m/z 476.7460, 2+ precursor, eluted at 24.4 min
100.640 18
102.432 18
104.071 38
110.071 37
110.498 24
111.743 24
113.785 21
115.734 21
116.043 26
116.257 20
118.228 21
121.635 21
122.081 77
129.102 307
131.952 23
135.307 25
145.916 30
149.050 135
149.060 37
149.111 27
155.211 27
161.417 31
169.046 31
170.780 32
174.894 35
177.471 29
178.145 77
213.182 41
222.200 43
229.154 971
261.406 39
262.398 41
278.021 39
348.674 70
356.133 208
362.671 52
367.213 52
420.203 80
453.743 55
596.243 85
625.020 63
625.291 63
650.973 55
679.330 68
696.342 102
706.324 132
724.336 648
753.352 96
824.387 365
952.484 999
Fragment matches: y2+ at 229.154, y6+ at 625.291, y7+ at 753.352, y8+ at 824.387, b7+ at 724.336, b7++ at 362.671, b7-H2O+ at 706.324, a7+ at 696.342, precursor+ at 952.484, immonium H at 110.071
What it could be:
- KAQDGSHPL: 0.99
Mods: none
Error: +0.1 ppm
Matched intensity: 62%
Protein: Protein transport protein Sec31A (SEC31A, O94979)
Stretches of unproven order: D4-H7, P8-L9

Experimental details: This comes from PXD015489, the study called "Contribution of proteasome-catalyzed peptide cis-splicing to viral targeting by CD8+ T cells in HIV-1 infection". Source organism: Homo sapiens. Cells lysed, HLA-I complexes immunoprecipitated with W6/32, peptides acid-eluted, RP-HPLC fractionated (odd/even pools without beta2-microglobulin), label-free LC-MS/MS on Orbitrap Fusion Lumos with de novo sequencing. The sample: strain: CD4.221 HLA-C*03:03 transfectant; material: B cell line cells; treatment: HIV-1 NL4-3 infection; extract: HLA class I-bound peptides (W6/32 immunoprecipitation). There was no protease digestion in this experiment. Spectra were acquired on Orbitrap Fusion Lumos.